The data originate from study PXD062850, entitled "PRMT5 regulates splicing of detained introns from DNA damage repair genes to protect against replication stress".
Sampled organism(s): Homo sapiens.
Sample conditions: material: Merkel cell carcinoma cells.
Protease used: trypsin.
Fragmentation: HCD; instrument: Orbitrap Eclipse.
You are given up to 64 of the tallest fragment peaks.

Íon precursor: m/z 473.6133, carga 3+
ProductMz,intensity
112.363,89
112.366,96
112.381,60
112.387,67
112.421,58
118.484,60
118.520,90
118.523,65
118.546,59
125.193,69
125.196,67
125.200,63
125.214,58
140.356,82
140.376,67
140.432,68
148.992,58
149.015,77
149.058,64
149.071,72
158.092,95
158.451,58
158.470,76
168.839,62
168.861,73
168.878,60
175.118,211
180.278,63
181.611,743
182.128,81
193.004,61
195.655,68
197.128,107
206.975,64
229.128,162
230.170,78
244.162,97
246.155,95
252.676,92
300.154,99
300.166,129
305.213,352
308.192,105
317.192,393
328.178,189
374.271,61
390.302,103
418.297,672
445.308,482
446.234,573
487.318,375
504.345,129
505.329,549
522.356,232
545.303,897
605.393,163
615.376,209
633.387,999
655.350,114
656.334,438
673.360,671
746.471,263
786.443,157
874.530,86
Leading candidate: (+304.21)-LSQLQVEAAR
Estimated probability: 99%
Elemental formula: C55[13C]7H108N16[15N]2O19; Calculated monoisotopic mass: 1417.8214 Da; Matched intensity: 66%; Cleavages seen: 9 of 9; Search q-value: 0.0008; Protein match: RNA-binding protein 27 (RBM27, Q9P2N5); Protein's organism: Homo sapiens; Measured neutral mass: 1417.818 Da; Residues whose order the peaks leave open: none
Fragment matches: y1-NH3 158.092, y1 175.118, y2-NH3 229.128, y2 246.155, internal VEA 300.154, y3-NH3 300.166, tag ion 305.213, y3 317.192, y6-H2O++ 328.178, a1 390.302, b1 418.297, y4 446.234, b2-H2O 487.318, b2 505.329, y5 545.303, a3 605.393, b3-H2O 615.376, b3 633.387, y6-H2O 655.350, y6-NH3 656.334, y6 673.360, b4 746.471, y7 786.443, b5 874.530